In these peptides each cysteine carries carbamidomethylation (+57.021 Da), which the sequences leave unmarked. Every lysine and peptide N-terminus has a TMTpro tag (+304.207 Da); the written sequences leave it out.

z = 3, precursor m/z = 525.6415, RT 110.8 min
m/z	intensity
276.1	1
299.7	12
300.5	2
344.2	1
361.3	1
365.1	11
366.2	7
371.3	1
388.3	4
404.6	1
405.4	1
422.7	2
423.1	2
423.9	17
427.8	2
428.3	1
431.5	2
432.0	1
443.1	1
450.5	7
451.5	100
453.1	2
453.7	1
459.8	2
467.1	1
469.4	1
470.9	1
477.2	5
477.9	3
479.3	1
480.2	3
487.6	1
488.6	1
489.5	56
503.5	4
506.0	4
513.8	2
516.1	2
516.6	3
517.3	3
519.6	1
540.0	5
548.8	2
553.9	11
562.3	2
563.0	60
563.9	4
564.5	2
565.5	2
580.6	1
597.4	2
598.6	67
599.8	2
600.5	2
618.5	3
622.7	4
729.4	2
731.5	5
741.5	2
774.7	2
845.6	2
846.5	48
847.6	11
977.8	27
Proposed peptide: VVDLDMFK
Certainty: 0.99
Mods: only the fixed ones
Elemental formula: C60[13C]14H121N11[15N]4O19S
Calculated monoisotopic mass: 1573.9035 Da
Precursor error: -0.5 ppm
Share of listed intensity explained: 80%
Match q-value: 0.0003
Taxon: Mus musculus
Order taken from the database: V1-V2
Ions assigned:
299.7 → y2++
365.1 → y3++
423.9 → b5++
451.5 → y1+
489.5 → b6++
503.5 → b2+
553.9 → b7-H2O++
563.0 → b7++
598.6 → y2+
600.5 → b3-H2O+
618.5 → b3+
731.5 → b4+
846.5 → b5+
847.6 → b5+ iso1
977.8 → b6+

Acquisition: The sample originates from Mus musculus. The sample: material: retina; mixed conditions: nine mouse strains at 4, 12 and 18 months, both sexes, plus pooled carrier channel. Protein digestion was performed with trypsin. How were the spectra acquired? On Orbitrap Eclipse, using CID. Fragment masses are of low resolution, good to about 0.5 m/z.